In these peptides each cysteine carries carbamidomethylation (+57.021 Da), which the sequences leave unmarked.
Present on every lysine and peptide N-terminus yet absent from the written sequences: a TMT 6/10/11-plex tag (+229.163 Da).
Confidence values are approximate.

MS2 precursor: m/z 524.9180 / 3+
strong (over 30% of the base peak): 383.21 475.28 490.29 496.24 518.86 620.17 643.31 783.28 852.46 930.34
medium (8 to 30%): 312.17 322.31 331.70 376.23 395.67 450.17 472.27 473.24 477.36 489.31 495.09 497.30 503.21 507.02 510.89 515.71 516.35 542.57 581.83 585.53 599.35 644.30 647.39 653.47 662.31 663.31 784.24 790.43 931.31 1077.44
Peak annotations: {"y2": 312.17, "y5 2+": 322.31, "y3": 383.21, "y6 2+": 395.67, "y7 2+": 477.36, "y4": 496.24, "y4 isotope": 497.30, "precursor-H2O 3+": 518.86, "b3": 620.17, "y5": 643.31, "y5 isotope": 644.30, "b4": 783.28, "b4 isotope": 784.24, "y6": 790.43, "b5": 930.34, "b5 isotope": 931.31, "b6": 1077.44}
Best candidate: CDDYFFIAHR [99%]
Calculated mass: 1571.7394 Da | Precursor mass error: -4.6 ppm | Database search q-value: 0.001 | Protein match: Oxygen-dependent coproporphyrinogen-III oxidase, mitochondrial (Cpox, Q3B7D0) | Position in protein: 308-317 | Residues the ladder does not order: C1-D3, H9-R10

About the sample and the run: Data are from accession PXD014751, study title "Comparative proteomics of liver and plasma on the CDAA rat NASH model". In terms of species, the sample is from Rattus norvegicus. Digested with trypsin. Setup: Orbitrap Fusion Lumos, CID. Fragment m/z values are accurate only to about 0.5.